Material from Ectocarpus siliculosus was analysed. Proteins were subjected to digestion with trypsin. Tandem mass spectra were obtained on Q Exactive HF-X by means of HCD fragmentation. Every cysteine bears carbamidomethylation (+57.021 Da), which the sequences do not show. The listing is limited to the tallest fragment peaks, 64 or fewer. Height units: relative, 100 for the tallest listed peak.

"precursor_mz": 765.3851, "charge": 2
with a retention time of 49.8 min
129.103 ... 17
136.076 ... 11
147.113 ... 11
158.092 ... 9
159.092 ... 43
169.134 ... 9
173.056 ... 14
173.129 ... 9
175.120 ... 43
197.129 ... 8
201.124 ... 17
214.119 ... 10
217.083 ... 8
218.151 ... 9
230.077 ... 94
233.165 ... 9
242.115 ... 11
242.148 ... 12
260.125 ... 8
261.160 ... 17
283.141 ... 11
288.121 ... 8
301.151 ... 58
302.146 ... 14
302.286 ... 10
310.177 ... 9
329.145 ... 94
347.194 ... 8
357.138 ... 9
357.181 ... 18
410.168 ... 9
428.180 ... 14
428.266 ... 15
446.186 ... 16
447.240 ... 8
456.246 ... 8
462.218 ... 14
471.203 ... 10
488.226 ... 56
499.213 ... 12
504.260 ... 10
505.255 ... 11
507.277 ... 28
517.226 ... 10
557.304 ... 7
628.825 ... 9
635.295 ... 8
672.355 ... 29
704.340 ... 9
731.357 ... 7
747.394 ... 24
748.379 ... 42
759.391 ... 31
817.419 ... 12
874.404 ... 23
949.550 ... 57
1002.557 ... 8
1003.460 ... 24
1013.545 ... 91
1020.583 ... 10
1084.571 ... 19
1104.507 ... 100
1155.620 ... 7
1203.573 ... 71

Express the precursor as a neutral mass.
Taking the proton mass 1.00728 off the m/z and then multiplying by 2 gives 1528.756 Da.

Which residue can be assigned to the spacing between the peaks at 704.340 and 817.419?
Taking the difference yields 113.079, in agreement with leucine or isoleucine (L/I), residue mass 113.084.

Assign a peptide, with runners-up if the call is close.
1. ADTSAAPVLM[Oxidation]EPVGR (prob. 0.99)

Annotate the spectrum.
  1013.55 y9
  949.55 y9-CH4SO
  175.12 y1
  672.36 y13++
  507.28 y9++
  1084.57 y10
  446.19 b5
  428.27 y4
  428.18 b5-H2O
  499.21 b6-H2O
  817.42 y7
  1020.58 y10-CH4SO
  517.23 b6
  158.09 y1-NH3
  704.34 y6
  357.14 b4-H2O
  260.13 a3
  288.12 b3
  557.30 y5
  1155.62 y11
Probable second peptide in the scan: DGGVVTEDSPIDEAK [z=2] - y1 147.11, b2 173.06, y2 218.15, b3 230.08, b4 329.15, y3 347.19, y4 462.22, y7 759.39, y9 1003.46, y10 1104.51, y11 1203.57